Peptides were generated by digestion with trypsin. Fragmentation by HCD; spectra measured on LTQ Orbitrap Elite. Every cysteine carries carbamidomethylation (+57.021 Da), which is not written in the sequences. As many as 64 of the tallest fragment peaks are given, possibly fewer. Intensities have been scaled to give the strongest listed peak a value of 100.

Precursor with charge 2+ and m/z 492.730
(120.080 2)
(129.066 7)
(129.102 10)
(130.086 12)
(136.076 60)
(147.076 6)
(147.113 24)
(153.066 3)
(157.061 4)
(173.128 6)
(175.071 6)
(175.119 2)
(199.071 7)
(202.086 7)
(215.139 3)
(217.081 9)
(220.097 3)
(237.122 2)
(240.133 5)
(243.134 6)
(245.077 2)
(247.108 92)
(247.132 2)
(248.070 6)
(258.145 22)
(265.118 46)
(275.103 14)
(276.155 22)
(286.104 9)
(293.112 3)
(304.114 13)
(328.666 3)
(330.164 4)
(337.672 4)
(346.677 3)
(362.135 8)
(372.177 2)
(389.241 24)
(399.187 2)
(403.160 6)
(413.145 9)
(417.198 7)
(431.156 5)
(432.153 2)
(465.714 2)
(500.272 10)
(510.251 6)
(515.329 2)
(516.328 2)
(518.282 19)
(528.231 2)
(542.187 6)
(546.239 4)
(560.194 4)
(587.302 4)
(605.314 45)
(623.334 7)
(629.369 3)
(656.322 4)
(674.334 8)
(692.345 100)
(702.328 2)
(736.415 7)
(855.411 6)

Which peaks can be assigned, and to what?
129.102 y1-H2O; 130.086 y1-NH3; 136.076 imm(Y); 147.076 internal SS-CO; 147.113 y1; 157.061 internal SS-H2O; 175.071 internal SS; 199.071 internal SE-H2O; 215.139 internal EL-CO; 217.081 internal SE; 243.134 internal EL; 258.145 y2-H2O; 265.118 a2; 275.103 b2-H2O; 276.155 y2; 286.104 internal SSE-H2O; 293.112 b2; 304.114 internal SSE; 330.164 internal SEL; 337.672 y6-H2O²⁺; 346.677 y6²⁺; 362.135 b3-H2O; 372.177 internal ELE; 389.241 y3; 417.198 internal SSEL; 500.272 y4-H2O; 518.282 y4; 587.302 y5-H2O; 605.314 y5; 674.334 y6-H2O; 692.345 y6; 855.411 y7

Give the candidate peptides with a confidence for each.
EYSSELEK
Confidence: 99%
Alternative assignments: nothing close

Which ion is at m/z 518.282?
m/z 518.282 is y4: the last 4 residues (ELEK), charge 1+.

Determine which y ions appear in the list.
y1, y2, y3, y4, y5, y6 and y7.